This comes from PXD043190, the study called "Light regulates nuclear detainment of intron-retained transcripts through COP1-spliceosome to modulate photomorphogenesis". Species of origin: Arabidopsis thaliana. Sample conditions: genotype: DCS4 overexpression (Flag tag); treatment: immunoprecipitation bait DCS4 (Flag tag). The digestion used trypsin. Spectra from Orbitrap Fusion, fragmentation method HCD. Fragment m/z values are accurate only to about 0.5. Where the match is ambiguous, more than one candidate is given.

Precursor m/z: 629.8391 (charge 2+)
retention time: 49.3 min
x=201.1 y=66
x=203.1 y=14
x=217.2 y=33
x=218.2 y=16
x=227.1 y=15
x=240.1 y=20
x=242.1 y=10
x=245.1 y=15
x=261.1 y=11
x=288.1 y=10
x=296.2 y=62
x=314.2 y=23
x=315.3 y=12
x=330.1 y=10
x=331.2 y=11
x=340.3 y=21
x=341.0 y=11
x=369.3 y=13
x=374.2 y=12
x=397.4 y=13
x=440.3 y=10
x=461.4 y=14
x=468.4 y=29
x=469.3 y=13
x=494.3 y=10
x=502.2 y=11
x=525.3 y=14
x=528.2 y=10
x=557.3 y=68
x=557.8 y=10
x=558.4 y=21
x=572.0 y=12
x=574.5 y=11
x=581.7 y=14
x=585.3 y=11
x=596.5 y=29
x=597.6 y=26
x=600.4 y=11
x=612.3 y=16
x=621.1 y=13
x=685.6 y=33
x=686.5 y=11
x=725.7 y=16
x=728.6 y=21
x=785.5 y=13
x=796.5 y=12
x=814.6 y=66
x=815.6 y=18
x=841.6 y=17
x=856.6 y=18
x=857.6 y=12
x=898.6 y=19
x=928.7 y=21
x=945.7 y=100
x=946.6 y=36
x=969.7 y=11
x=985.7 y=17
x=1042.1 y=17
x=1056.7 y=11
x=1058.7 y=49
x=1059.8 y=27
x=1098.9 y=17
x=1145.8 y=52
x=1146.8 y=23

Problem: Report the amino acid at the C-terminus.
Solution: It is alanine (A).

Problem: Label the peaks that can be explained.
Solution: {"331.2": "y4+", "557.3": "y6+", "685.6": "y7+", "814.6": "y8+", "945.7": "y9+", "1058.7": "y10+", "1145.8": "y11+", "201.1": "b2+", "314.2": "b3+", "574.5": "b5+", "928.7": "b8+", "1098.9": "b10+", "296.2": "b3-H2O+", "621.1": "parent-H2O++", "686.5": "y7+ M+1", "815.6": "y8+ M+1", "946.6": "y9+ M+1", "1059.8": "y10+ M+1", "1146.8": "y11+ M+1"}

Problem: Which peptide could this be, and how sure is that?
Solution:
1. ISLMEKPELGAA | very strong

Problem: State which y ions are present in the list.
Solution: y4, y6, y7, y8, y9, y10 and y11.

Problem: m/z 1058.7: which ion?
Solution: The ion y10+ gives the peak at m/z 1058.7; it corresponds to the last 10 residues (LMEKPELGAA), charge 1+.

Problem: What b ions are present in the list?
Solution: b2, b3, b5, b8 and b10.